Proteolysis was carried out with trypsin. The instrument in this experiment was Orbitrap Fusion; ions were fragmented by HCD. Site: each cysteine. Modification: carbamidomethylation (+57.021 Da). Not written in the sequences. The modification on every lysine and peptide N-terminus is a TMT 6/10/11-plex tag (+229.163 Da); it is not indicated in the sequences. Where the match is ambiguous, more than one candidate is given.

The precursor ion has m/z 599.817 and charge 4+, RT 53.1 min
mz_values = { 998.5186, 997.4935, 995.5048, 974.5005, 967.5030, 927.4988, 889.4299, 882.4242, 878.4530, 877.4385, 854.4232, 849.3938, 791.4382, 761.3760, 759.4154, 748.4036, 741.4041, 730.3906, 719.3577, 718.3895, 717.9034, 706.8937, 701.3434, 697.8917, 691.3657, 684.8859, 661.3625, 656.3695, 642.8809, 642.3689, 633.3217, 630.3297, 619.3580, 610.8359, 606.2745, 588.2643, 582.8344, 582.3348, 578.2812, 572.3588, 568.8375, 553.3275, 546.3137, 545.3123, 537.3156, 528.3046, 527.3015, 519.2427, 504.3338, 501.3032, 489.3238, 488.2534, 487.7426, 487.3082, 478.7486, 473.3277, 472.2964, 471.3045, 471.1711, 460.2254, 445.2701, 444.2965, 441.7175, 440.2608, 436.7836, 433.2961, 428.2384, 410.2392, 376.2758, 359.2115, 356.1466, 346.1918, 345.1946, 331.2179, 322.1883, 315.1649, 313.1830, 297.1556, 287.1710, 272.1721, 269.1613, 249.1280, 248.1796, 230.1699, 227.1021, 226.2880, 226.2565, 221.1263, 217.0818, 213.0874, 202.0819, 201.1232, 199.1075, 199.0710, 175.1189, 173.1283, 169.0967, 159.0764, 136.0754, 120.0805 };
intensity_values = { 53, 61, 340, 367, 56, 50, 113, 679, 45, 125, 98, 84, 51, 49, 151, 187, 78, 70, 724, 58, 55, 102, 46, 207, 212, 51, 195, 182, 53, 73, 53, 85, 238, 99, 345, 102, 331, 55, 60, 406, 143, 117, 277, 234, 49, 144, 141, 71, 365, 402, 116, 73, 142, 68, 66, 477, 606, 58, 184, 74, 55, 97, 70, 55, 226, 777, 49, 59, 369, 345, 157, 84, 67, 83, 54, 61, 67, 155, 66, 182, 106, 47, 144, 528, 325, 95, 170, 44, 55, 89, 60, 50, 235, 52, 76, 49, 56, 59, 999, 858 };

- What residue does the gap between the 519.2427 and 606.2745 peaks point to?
  The difference is 87.0318, which corresponds to serine (S), residue mass 87.0320.

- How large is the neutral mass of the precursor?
  2395.239 Da = 4 × (m/z − 1.00728).

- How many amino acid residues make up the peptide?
  18 residues.

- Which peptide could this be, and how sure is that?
  1. ECSIYLIGGSIPEEDAGK (very high)

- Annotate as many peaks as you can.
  [(136.0754, "Y immonium"), (433.2961, "y2"), (719.3577, "b4"), (882.4242, "b5"), (230.1699, "intact tag"), (376.2758, "y1"), (974.5005, "y7"), (504.3338, "y3"), (359.2115, "b1"), (606.2745, "b3"), (995.5048, "b6"), (619.3580, "y4"), (691.3657, "a4"), (748.4036, "y5"), (471.1711, "internal-PEED"), (356.1466, "internal-PEE"), (877.4385, "y6"), (588.2643, "b3-H2O"), (854.4232, "a5"), (331.2179, "a1"), (519.2427, "b2"), (730.3906, "y5-H2O"), (487.3082, "y3-NH3"), (478.7486, "y7-H2O 2+"), (315.1649, "internal-IGGS"), (578.2812, "a3"), (202.0819, "internal-GGS"), (701.3434, "b4-H2O")]

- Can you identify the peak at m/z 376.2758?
  That peak, m/z 376.2758, is y1: the last residue (K), charge 1+.

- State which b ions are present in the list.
  b1, b2, b3, b4, b5 and b6.

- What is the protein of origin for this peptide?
  Omega-amidase NIT2 (NIT2, Q9NQR4), residues 75 to 92.

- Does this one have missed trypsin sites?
  Zero missed sites.